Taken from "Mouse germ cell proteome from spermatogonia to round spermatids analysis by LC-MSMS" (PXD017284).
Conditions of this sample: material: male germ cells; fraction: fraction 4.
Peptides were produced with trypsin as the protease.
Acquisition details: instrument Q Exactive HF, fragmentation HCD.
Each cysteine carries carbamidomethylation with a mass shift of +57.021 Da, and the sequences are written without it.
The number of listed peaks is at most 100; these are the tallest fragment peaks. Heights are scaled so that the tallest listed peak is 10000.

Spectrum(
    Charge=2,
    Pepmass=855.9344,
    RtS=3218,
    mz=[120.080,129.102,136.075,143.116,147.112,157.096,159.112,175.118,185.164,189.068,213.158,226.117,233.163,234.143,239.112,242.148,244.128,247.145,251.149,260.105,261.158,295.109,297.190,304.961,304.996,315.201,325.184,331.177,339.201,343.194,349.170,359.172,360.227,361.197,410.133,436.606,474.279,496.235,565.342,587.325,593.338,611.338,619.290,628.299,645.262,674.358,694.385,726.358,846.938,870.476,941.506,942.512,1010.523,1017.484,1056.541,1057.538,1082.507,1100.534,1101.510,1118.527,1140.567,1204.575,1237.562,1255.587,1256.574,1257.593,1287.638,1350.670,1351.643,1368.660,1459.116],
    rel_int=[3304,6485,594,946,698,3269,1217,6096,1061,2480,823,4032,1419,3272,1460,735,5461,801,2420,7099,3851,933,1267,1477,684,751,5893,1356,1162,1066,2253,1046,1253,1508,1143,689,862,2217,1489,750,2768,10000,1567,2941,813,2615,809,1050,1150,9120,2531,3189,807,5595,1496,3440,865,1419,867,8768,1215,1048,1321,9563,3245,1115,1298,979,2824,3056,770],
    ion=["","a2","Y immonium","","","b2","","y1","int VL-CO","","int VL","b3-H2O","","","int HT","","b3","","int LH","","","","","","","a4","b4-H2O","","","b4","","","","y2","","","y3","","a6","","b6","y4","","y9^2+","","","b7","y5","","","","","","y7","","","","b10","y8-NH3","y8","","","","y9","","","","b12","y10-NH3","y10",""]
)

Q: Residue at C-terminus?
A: The residue is arginine (R).

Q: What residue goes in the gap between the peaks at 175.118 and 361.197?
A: Observed 186.079, residue mass 186.079, matched to tryptophan (W).

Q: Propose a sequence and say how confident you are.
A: GVSVLHTYQDHLWR (prob. 99%)
Apparently also in the isolation window: MGAVFM(+15.99)DAPVSGGVGAAR (2+, m/z 854.91): b2 189.068, b3 260.105, b4 359.172, y7 587.325, y8 674.358, y10 870.476, y11 941.506, y12 1056.541